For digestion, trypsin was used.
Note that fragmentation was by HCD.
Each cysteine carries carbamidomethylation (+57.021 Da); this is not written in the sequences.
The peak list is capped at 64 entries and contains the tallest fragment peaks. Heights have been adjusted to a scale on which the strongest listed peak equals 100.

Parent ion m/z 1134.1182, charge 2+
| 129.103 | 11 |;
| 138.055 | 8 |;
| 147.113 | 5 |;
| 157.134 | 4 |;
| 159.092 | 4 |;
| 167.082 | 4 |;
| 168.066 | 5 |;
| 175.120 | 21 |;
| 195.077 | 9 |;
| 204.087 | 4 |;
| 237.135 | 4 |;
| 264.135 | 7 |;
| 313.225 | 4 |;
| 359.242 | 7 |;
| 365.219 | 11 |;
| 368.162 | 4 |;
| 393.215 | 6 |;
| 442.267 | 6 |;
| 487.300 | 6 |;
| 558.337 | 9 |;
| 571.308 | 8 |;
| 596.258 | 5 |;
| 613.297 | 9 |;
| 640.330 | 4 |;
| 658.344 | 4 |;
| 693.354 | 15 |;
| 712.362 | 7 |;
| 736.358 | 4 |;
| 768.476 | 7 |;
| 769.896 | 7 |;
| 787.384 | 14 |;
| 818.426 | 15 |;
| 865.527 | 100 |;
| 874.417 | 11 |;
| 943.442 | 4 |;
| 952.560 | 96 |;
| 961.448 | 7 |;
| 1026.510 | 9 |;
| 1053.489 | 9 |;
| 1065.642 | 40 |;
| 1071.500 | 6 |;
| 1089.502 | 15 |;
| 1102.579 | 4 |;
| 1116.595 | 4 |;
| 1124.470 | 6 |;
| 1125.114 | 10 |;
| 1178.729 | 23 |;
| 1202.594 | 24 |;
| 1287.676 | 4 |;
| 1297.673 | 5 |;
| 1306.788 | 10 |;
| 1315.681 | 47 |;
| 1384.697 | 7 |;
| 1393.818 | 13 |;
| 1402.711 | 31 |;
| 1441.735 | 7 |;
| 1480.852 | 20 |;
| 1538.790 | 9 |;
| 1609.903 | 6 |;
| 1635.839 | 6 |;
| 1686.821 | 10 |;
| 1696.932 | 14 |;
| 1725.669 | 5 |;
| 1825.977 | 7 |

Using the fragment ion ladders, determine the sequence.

Precursor neutral mass is 2266.222 Da (m/z 1134.1182, charge state 2+).

y series read C-terminus first; origin at water plus a proton (19.018):
y1 175.120: +156.102 = R
y3 359.242: +184.122 = a gap consistent with A + L/I
y4 487.300: +128.058 = Q
y5 558.337: +71.037 = A
y7 768.476: +210.139 = a gap consistent with L/I + P
y8 865.527: +97.051 = P
y9 952.560: +87.033 = S
y10 1065.642: +113.082 = L/I
y11 1178.729: +113.087 = L/I
y12 1306.788: +128.059 = Q
y13 1393.818: +87.030 = S
y14 1480.852: +87.034 = S
y15 1609.903: +129.051 = E
y16 1696.932: +87.029 = S
y17 1825.977: +129.045 = E
From the end of the y ladder to the whole peptide (MH+): 441.25 = an unresolved gap

b series, read from the N-terminus, beginning at a proton (1.007):
b ion 313.225: +312.218 = tentatively R + R
b ion 442.267: +129.042 = E
b ion 571.308: +129.041 = E
b ion 658.344: +87.036 = S
b ion 787.384: +129.040 = E
b ion 874.417: +87.033 = S
b ion 961.448: +87.031 = S
b ion 1089.502: +128.054 = Q
b ion 1202.594: +113.092 = L/I
b ion 1315.681: +113.087 = L/I
b ion 1402.711: +87.030 = S

Reading, N- to C-terminus: [gap 312.218]EESESSQLLSP[gap 210.139]AQ[gap 184.122]R (unresolved stretches are given as masses). L = Leu or Ile.

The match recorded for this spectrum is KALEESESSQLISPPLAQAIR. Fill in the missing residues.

KAL weighs 312.216, for the gap of 312.218.
PL weighs 210.137, for the gap of 210.139.
AI weighs 184.121, for the gap of 184.122.
The whole peptide comes to 2266.217 Da, against 2266.222 measured.

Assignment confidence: confident, 99%
Peaks accounted for: y1+ (175.120), b3+ (313.225), y3+ (359.242), b4+ (442.267), y4+ (487.300), y5+ (558.337), b5+ (571.308), b6-H2O+ (640.330), b6+ (658.344), y7+ (768.476), b7+ (787.384), y8+ (865.527), b8+ (874.417), b9-H2O+ (943.442), y9+ (952.560), b9+ (961.448), y10+ (1065.642), b10-H2O+ (1071.500), b10+ (1089.502), p-H2O++ (1125.114), y11+ (1178.729), b11+ (1202.594), a12+ (1287.676), b12-H2O+ (1297.673), y12+ (1306.788), b12+ (1315.681), b13-H2O+ (1384.697), y13+ (1393.818), b13+ (1402.711), y14+ (1480.852), y15+ (1609.903), y16+ (1696.932), y17+ (1825.977)